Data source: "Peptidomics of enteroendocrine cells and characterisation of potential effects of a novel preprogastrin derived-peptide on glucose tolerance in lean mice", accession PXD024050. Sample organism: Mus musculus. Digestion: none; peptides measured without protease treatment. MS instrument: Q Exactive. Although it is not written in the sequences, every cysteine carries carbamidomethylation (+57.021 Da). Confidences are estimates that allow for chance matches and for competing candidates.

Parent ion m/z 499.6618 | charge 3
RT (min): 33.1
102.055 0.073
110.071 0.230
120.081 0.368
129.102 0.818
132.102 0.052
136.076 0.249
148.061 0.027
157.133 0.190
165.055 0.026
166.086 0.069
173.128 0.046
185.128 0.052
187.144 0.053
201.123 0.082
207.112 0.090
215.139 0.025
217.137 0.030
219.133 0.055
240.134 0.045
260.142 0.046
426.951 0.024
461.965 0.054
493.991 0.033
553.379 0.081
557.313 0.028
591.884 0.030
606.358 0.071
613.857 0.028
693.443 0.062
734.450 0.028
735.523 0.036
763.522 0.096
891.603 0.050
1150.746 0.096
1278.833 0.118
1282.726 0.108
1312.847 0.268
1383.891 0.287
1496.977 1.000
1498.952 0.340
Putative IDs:
1. ALIRVPLKKMKSI 0.99
Modifications: none
Elemental formula: C69H129N19O15S
Mass error: -0.0 ppm
Share of listed intensity explained: 24%
Backbone bonds with an ion: 7 of 12
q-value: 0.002
Source protein: Gastricsin (Pgc, Q9D7R7)
Residues whose order the peaks leave open: A1-L2, I3-V5, P6-L7, K9-M10
Annotation: y1 132.102, a2 157.133, b2 185.128, y2-H2O 201.123, y2 219.133, precursor-NH3³⁺ 493.991, b5 553.379, y5 606.358, y6 734.450, a7 735.523, b7 763.522, b8 891.603, b10 1150.746, b11 1278.833, y11 1312.847